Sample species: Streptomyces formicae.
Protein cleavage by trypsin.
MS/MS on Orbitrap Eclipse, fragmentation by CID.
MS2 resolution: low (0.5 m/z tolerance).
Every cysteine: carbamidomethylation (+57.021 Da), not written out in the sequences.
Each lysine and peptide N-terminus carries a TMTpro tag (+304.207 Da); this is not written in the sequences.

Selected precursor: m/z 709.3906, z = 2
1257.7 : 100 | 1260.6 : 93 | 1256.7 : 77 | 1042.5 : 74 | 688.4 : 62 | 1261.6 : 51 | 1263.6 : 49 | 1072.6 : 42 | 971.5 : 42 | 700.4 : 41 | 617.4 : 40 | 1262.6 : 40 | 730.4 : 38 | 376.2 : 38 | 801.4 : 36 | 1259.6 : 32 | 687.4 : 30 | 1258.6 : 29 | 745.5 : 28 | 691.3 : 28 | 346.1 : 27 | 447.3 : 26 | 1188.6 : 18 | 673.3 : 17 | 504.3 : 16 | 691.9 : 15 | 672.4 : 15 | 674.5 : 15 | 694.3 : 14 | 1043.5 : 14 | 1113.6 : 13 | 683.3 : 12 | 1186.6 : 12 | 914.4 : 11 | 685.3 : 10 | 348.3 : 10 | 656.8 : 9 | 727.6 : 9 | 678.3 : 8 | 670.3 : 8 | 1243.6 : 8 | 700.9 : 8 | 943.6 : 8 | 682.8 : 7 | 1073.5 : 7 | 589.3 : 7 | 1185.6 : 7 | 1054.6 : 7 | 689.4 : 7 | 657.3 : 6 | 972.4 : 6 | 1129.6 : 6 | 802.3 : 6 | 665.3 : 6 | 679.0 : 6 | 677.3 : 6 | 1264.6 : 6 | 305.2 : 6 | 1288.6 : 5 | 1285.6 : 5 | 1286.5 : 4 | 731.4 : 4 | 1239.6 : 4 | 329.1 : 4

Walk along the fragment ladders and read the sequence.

With a charge of 2+, the precursor at m/z 709.3906 amounts to 1416.767 Da as a neutral molecule.

The y ladder begins at 19.018 (water plus a proton) and is read from the C-terminus:
y ion 346.1: +327.1 = an unassigned stretch
y ion 673.3: +327.2 = an unassigned stretch
y ion 730.4: +57.1 = G
y ion 801.4: +71.0 = A
y ion 914.4: +113.0 = L/I
y ion 971.5: +57.1 = G
y ion 1042.5: +71.0 = A
From the final y ion to the whole peptide (MH+): 375.3 = A with the terminal +304.21

b ions, from the N-terminus, starting at a proton (1.007):
b1 376.2: +375.2 = A with the terminal +304.21
b2 447.3: +71.1 = A
b3 504.3: +57.0 = G
b4 617.4: +113.1 = L/I
b5 688.4: +71.0 = A
b6 745.5: +57.1 = G
b8 943.6: +198.1 = perhaps P + T, or V + V (order unknown)
b9 1072.6: +129.0 = E
b10 1129.6: +57.0 = G
b11 1186.6: +57.0 = G
b12 1243.6: +57.0 = G
The whole peptide (MH+ - H2O) lies 156.2 above the last b ion, matching R

These steps get as far as AAGLAG[198.1]EGGGR, leaving the gaps open. L = Leu or Ile.

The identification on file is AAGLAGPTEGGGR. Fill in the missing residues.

PT weighs 198.100, for the gap of 198.1.
Peptide mass: 1416.765 Da (calculated).

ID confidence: 0.99
What each peak is: y4+ 346.1, y7+ 673.3, y8+ 730.4, y9+ 801.4, y10+ 914.4, y11+ 971.5, y12+ 1042.5, b1+ 376.2, b2+ 447.3, b3+ 504.3, b4+ 617.4, b5+ 688.4, b6+ 745.5, b8+ 943.6, b9+ 1072.6, b10+ 1129.6, b11+ 1186.6, b12+ 1243.6, y4-NH3+ 329.1, b5-H2O+ 670.3, b9-H2O+ 1054.6, a1+ 348.3, a4+ 589.3, p-H2O++ 700.4, b5+ iso1 689.4, y8+ iso1 731.4, y9+ iso1 802.3, y11+ iso1 972.4, y12+ iso1 1043.5, b9+ iso1 1073.5